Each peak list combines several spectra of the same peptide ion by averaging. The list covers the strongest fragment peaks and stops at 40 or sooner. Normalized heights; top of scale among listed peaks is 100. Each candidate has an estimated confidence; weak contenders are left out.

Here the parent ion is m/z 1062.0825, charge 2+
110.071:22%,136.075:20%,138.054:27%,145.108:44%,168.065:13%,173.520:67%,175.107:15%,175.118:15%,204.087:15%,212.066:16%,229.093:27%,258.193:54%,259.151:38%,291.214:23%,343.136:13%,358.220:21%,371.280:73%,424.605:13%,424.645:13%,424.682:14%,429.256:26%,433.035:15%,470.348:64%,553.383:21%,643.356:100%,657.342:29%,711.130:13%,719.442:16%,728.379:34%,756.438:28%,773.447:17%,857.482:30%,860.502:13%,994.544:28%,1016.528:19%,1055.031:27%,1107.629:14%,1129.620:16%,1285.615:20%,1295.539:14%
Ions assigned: y(1)+ +R (175.118); y(7)+ (643.356); y(8)+ +L (756.438); y(9)+ +T (857.482); y(10)+ +H (994.544); y(11)+ +L (1107.629); b(1)+ +[iTRAQ4plex]-I (258.193); b(2)+ +I (371.280); b(3)+ +V (470.348); b(6)+ +TSD (773.447); b(8)+ +EN (1016.528); b(9)+ +L (1129.620); b(4)-H2O+ (553.383); Imm-H (110.071); cleaved tag (145.108)
Peptide call: [iTRAQ4plex]-IIVTSDENLHTLPSGAVGR
Chance of being right: 0.99
Modified residues: an iTRAQ 4-plex tag on the N-terminus
Formula: C89[13C]3H155N26[15N]O30
Backbone bonds with an ion: 10 of 18

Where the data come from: Organism of origin: Plasmodium falciparum. Fragmentation was done with HCD.